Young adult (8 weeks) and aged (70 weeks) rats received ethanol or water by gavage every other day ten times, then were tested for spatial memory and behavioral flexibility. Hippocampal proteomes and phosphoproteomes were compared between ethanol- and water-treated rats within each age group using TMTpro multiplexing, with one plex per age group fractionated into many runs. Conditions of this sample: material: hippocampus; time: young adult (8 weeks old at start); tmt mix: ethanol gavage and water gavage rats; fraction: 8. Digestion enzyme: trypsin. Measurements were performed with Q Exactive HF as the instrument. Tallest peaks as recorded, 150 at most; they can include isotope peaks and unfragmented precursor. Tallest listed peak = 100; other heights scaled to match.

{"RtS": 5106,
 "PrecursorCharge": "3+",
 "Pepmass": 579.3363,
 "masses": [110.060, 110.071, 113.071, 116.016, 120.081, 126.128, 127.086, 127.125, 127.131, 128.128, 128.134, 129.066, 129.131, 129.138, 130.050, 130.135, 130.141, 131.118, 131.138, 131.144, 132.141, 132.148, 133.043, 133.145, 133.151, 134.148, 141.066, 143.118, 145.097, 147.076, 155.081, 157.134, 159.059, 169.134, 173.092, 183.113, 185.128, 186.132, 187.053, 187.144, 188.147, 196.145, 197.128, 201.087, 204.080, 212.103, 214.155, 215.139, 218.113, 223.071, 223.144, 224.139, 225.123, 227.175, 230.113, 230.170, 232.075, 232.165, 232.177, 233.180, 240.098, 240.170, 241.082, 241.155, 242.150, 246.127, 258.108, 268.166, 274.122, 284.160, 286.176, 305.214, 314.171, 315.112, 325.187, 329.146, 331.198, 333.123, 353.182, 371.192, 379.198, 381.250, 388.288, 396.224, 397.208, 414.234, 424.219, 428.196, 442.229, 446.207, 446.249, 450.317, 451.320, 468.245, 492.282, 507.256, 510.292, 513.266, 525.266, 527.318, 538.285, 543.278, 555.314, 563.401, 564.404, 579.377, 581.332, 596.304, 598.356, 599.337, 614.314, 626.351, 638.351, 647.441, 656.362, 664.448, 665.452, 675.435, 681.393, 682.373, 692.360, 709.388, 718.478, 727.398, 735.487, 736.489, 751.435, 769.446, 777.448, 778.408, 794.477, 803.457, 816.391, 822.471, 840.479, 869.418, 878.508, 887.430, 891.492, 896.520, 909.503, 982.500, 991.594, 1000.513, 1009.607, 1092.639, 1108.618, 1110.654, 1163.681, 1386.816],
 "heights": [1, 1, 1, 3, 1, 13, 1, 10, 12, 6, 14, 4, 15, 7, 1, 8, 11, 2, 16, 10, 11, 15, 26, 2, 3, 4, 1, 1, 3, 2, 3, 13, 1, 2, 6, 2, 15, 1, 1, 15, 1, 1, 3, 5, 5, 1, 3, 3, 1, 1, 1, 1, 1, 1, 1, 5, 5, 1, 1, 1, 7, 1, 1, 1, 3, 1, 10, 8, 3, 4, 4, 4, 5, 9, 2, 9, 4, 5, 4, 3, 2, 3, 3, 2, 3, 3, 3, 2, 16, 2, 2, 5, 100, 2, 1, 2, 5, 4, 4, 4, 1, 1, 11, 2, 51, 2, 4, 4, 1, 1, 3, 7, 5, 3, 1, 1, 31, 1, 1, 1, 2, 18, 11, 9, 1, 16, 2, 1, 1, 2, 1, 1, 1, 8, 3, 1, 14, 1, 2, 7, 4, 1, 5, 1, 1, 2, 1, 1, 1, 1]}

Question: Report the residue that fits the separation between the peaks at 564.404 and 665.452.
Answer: It works out to 101.048, which fits threonine (T) (residue mass 101.048).

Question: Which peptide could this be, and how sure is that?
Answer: LAEQIATLC[Carbamidomethyl]ATLK[TMTpro] (prob. 0.99)

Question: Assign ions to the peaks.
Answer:
ion	m/z
y1	451.320
y2	564.404
y3	665.452
y4	736.489
y5	896.520
y6	1009.607
y7	1110.654
b2	185.128
b3	314.171
b4	442.229
b5	555.314
b6	626.351
b7	727.398
b8	840.479
b9	1000.513
y3-H2O	647.441
y4-H2O	718.478
y5-H2O	878.508
y6-H2O	991.594
y7-H2O	1092.639
y8-H2O	1163.681
b4-H2O	424.219
b5-NH3	538.285
b7-H2O	709.388
b8-H2O	822.471
b9-H2O	982.500
a2	157.134
a3	286.176
a4	414.234
a5	527.318
a6	598.356
AT-CO internal	145.097
AT-H2O internal	155.081
AT internal	173.092
TL-CO internal	187.144
TL-H2O internal	197.128
AE internal	201.087
C[Carbamidomethyl]A-CO internal	204.080
QI-CO internal	214.155
TL internal	215.139
EQ-CO internal	230.113
C[Carbamidomethyl]A internal	232.075
EQ-H2O internal	240.098
QI internal	242.150
LC[Carbamidomethyl]-CO internal	246.127
EQ internal	258.108
LC[Carbamidomethyl] internal	274.122
C[Carbamidomethyl]AT-H2O internal	315.112
AEQ internal	329.146
C[Carbamidomethyl]AT internal	333.123
EQI-H2O internal	353.182
EQI internal	371.192
ATLC[Carbamidomethyl] internal	446.207
immonium C(cam)	133.043
cleaved tag	305.214
tag reporter	126.128
tag reporter	127.125
tag reporter	127.131
tag reporter	128.128
tag reporter	128.134
tag reporter	129.131
tag reporter	129.138
tag reporter	130.135
tag reporter	130.141
tag reporter	131.138
tag reporter	131.144
tag reporter	132.141
tag reporter	132.148
tag reporter	133.145
tag reporter	133.151
tag reporter	134.148
b2 M+1	186.132
TL-CO internal M+1	188.147

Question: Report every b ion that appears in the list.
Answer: b2, b3, b4, b5, b6, b7, b8 and b9.

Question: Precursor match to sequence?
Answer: By calculation the m/z is 579.3364, which means an error of -0.2 ppm.

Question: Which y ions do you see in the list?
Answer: y1, y2, y3, y4, y5, y6 and y7.

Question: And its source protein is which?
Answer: Syntaxin-binding protein 1 (Stxbp1, P61765), residues 172 to 184.